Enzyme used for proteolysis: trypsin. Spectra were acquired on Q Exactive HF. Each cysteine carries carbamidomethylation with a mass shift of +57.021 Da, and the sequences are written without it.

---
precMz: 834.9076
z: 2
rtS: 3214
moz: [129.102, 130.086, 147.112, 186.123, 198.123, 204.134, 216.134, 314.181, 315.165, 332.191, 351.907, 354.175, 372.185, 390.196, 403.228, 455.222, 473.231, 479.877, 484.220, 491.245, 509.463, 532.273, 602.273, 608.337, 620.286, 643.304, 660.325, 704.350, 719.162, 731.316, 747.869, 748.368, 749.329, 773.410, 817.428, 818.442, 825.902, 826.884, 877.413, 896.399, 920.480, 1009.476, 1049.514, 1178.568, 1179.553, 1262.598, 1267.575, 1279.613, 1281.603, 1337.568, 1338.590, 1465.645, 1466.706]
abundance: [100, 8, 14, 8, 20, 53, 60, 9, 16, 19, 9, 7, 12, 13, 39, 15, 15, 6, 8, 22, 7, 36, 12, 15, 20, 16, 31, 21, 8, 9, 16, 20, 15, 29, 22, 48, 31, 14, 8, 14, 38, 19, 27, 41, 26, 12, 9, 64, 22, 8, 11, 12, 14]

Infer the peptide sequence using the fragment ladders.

Precursor (2+) at m/z 834.9076: neutral mass 1667.801 Da.

y series read C-terminus first; origin at water plus a proton (19.018):
y1 147.112: +128.094 = K
y2 204.134: +57.022 = G
y3 332.191: +128.057 = Q
y4 403.228: +71.037 = A
y5 532.273: +129.045 = E
y6 660.325: +128.052 = Q
y7 773.410: +113.085 = L/I
y8 920.480: +147.070 = F
y9 1049.514: +129.034 = E
y10 1178.568: +129.054 = E
y11 1279.613: +101.045 = T
MH+ minus the last y ion: 389.19 = a gap that this step does not resolve

b ladder, read from the N-terminal end, beginning with a proton (1.007):
b(n) 390.196: +389.189 = a gap that this step does not resolve
b(n) 491.245: +101.049 = T
b(n) 620.286: +129.041 = E
b(n) 749.329: +129.043 = E
b(n) 896.399: +147.070 = F
b(n) 1009.476: +113.077 = L/I

The steps fix [389.189 Da]TEEFLQEAQGK, where a mass stands for residues that they leave open. Any L could be I.

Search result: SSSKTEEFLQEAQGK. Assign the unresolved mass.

The gap of 389.189 is SSSK, calculated 389.191.
The whole peptide comes to 1667.800 Da, against 1667.801 measured.

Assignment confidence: 0.99
Annotated peaks: 147.112 is y1, 204.134 is y2, 332.191 is y3, 403.228 is y4, 532.273 is y5, 660.325 is y6, 773.410 is y7, 920.480 is y8, 1049.514 is y9, 1178.568 is y10, 1279.613 is y11, 704.350 is y12(2+), 747.869 is y13(2+), 390.196 is b4, 491.245 is b5, 620.286 is b6, 749.329 is b7, 896.399 is b8, 1009.476 is b9, 129.102 is y1-18, 130.086 is y1-17, 186.123 is y2-18, 314.181 is y3-18, 315.165 is y3-17, 643.304 is y6-17, 1262.598 is y11-17, 372.185 is b4-18, 473.231 is b5-18, 602.273 is b6-18, 731.316 is b7-18, 825.902 is precursor-18(2+), 198.123 is internal SK-18, 216.134 is internal SK, 748.368 is y13(2+) isotope